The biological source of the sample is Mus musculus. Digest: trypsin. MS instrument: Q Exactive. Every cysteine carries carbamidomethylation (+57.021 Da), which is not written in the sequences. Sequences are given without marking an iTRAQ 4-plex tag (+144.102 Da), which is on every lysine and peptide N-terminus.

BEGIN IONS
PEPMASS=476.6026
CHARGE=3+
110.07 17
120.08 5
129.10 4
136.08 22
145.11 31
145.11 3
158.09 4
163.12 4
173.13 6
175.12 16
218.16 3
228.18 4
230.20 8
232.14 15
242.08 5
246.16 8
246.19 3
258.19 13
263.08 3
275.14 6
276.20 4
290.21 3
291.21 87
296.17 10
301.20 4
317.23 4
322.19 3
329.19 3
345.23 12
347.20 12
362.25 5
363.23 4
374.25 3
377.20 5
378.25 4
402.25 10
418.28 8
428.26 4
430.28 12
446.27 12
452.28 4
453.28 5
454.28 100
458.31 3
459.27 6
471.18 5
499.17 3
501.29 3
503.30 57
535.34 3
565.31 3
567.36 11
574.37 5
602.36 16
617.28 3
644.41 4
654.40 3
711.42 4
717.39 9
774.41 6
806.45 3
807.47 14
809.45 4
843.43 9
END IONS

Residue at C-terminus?
The residue is lysine (K).

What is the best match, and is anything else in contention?
TTVGVDGSLYK, secure, 99%

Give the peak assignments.
291.21: y1 +K; 454.28: y2 +Y; 567.36: y3 +L; 654.40: y4 +S; 711.42: y5 +G; 246.16: b1 +T; 347.20: b2 +T; 446.27: b3 +V; 503.30: b4 +G; 602.36: b5 +V; 717.39: b6 +D; 774.41: b7 +G; 329.19: b2-H2O; 428.26: b3-H2O; 843.43: b8-H2O; 218.16: a1; 418.28: a3; 574.37: a5; 136.08: Y immonium; 145.11: whole tag

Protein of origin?
Hexokinase-1 (Hk1, P17710), residues 464 to 474.

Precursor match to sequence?
-3.6 ppm, based on a calculated m/z of 476.6043.

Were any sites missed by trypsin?
No site was missed.